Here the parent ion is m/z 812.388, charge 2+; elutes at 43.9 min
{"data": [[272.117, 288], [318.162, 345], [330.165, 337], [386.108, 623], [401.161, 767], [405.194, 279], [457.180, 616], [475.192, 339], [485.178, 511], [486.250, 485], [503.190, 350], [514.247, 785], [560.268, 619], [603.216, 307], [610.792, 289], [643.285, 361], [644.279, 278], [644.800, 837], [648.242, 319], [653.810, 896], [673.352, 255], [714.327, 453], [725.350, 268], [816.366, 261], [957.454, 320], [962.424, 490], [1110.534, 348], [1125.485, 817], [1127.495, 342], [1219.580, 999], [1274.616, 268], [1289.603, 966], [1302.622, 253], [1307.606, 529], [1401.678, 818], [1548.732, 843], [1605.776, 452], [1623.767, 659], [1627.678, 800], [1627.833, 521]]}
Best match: AAEEIEADKYVSIEG
Conf.: very high
Close rivals: none found
PTMs: none
Matched intensity: 52%
Cleavages seen: 8 of 14
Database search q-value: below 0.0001
Residues the ladder does not order: A1-E4, D8-K9, Y10-V11, I13-E14
Peak assignments: {"y3": 318.162, "int(SIE)": 330.165, "b4": 401.161, "y4": 405.194, "y5-H2O": 486.250, "b5": 514.247, "b6": 643.285, "b12-H2O++": 644.800, "b12++": 653.810, "b7": 714.327, "b9": 957.454, "y10": 1110.534, "b11": 1219.580, "b12-NH3": 1289.603, "b13-H2O": 1401.678, "b14": 1548.732, "precursor": 1623.767}

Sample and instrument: Digestion of the proteins employed trypsin.